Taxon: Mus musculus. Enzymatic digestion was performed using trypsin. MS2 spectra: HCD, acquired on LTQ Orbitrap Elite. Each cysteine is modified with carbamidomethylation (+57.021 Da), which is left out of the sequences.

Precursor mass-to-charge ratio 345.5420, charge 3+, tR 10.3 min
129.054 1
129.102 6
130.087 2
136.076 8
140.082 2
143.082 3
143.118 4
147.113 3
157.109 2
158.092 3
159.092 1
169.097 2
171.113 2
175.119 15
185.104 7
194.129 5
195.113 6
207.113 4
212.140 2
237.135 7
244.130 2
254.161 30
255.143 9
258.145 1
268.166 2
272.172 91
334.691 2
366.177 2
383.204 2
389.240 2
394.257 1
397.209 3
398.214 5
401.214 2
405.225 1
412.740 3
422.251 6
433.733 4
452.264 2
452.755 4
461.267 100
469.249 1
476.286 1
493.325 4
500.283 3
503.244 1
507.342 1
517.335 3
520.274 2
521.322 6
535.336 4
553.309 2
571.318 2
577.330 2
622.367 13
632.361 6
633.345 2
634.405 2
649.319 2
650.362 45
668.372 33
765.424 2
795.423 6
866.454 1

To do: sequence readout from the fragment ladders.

At charge 3+, a precursor m/z of 345.5420 gives a neutral mass of 1033.604 Da.

y ions: C-terminus first, starting mass water plus a proton (19.018):
y1 175.119: +156.101 = R
y2 272.172: +97.053 = P
y3 401.214: +129.042 = E
y4 500.283: +99.069 = V
y5 571.318: +71.035 = A
y6 668.372: +97.054 = P
The whole peptide (MH+) lies 366.24 above the last y ion, matching a gap that this step does not resolve

The b-ion series, read from the N-terminus, with a start of 1.007 (one proton):
b ion 535.336: +534.329 = a gap that this step does not resolve
b ion 634.405: +99.069 = V
Last b ion to MH+ minus water: 382.20 = a gap that this step does not resolve

Putting the steps together: [gap 366.24]PAVEPR. This is not a full sequence.

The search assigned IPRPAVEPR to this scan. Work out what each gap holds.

Gap 366.24 -> IPR (366.238)
Calculated mass 1033.603 Da; observed 1033.604 Da.

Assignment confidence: secure, 99%
Labelled peaks:
m/z 157.11: y1-H2O+
m/z 158.09: y1-NH3+
m/z 169.10: int PA
m/z 175.12: y1+
m/z 254.16: y2-H2O+
m/z 255.14: y2-NH3+
m/z 268.17: int PAV
m/z 272.17: y2+
m/z 334.69: y6++
m/z 383.20: y3-H2O+
m/z 397.21: int PAVE
m/z 401.21: y3+
m/z 412.74: y7++
m/z 422.25: int PRPA
m/z 452.26: y8-H2O++
m/z 452.76: y8-NH3++
m/z 461.27: y8++
m/z 500.28: y4+
m/z 507.34: a5+
m/z 521.32: int PRPAV
m/z 535.34: b5+
m/z 553.31: y5-H2O+
m/z 571.32: y5+
m/z 634.41: b6+
m/z 650.36: y6-H2O+
m/z 668.37: y6+
Probable co-eluting peptide: VAAYDKLEK, charge 3, m/z 346.19; its peaks: y1+ 147.11, b2+ 171.11, y3+ 389.24, y4+ 517.34, y5+ 632.36, y6+ 795.42